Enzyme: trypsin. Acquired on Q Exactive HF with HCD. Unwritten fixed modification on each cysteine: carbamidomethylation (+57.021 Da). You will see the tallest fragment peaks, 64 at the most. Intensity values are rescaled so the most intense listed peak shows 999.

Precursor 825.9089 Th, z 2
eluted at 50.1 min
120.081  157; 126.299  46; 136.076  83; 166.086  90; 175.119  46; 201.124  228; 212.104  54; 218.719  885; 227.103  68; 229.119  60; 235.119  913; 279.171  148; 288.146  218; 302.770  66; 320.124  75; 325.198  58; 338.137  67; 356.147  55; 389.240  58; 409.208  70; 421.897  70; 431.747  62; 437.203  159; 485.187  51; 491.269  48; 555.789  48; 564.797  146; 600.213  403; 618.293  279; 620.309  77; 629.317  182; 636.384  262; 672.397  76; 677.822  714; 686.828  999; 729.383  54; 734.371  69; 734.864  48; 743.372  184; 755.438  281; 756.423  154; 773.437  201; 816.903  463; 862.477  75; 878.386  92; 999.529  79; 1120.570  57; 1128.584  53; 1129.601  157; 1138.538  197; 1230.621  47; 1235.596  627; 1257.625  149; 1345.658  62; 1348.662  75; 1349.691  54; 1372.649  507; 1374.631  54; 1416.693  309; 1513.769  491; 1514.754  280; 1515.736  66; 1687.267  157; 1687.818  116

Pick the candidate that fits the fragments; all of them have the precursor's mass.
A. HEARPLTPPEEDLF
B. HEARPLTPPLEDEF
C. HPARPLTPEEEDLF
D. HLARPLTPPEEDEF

HPARPLTPEEEDLF, labeled C. b and y ions matched: 11 for A, 4 for B, 17 for C and 3 for D.

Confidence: 0.99
Assignments: 166.09 is y1 | 279.17 is y2 | 878.39 is y7 | 1345.66 is y11 | 1416.69 is y12 | 1513.77 is y13 | 235.12 is b2 | 672.40 is b6 | 773.44 is b7 | 999.53 is b9 | 1128.58 is b10 | 564.80 is b10^2+ | 1257.63 is b11 | 629.32 is b11^2+ | 1372.65 is b12 | 686.83 is b12^2+ | 743.37 is b13^2+ | 288.15 is b3-H2O | 755.44 is b7-H2O | 756.42 is b7-NH3 | 491.27 is b9-H2O^2+ | 555.79 is b10-H2O^2+ | 620.31 is b11-H2O^2+ | 677.82 is b12-H2O^2+ | 734.37 is b13-H2O^2+ | 734.86 is b13-NH3^2+ | 816.90 is parent-H2O^2+ | 201.12 is DL-CO internal | 227.10 is PE internal | 229.12 is DL internal | 325.20 is PAR internal | 338.14 is PEE-H2O internal | 356.15 is PEE internal | 485.19 is PEEE internal | 600.21 is PEEED internal | 636.38 is PARPLT internal | 120.08 is F immonium